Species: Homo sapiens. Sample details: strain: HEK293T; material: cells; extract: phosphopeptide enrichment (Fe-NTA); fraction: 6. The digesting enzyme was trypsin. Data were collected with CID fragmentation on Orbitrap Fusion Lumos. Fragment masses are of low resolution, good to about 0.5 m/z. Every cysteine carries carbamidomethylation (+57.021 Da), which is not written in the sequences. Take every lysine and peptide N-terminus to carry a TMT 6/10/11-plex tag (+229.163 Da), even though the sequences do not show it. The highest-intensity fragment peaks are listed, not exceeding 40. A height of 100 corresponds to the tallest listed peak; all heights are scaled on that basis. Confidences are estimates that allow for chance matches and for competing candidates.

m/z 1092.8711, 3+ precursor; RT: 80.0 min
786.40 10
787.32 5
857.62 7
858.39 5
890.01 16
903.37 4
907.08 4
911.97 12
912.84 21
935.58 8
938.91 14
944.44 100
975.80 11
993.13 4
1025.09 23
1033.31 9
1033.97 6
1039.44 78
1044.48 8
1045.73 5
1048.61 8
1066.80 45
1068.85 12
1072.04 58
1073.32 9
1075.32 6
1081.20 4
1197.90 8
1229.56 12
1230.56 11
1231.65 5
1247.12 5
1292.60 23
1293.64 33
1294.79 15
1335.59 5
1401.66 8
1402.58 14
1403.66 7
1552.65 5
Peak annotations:
786.40	b6
787.32	b6 M+1
938.91	y17²⁺
944.44	b16-H3PO4²⁺
975.80	y19-H3PO4²⁺
1033.31	y20-H3PO4²⁺ or b17-NH3²⁺
1048.61	y11-H2O
1066.80	y11
1197.90	b22-H3PO4²⁺
1229.56	b10
1230.56	b10 M+1
1292.60	y13
1401.66	b12
Top hit: GLLASDLNTDGDM(+15.99)RVT(+79.97)PEPGAGPTQGLLR (prob. 0.90)
Mods: oxidation on M13 and phosphorylation on T16; Molecular formula: C132[13C]4H228N38[15N]O50PS; Calculated monoisotopic mass: 3275.6060 Da; Protein match: Transcriptional repressor p66-alpha (GATAD2A, Q86YP4); Residues: 34-62; Organism: Homo sapiens; Neutral mass: 3275.591 Da; Order taken from the database: G1-D6, L7-D10, G11-D12, M13-T16, P17-E18, P19-R29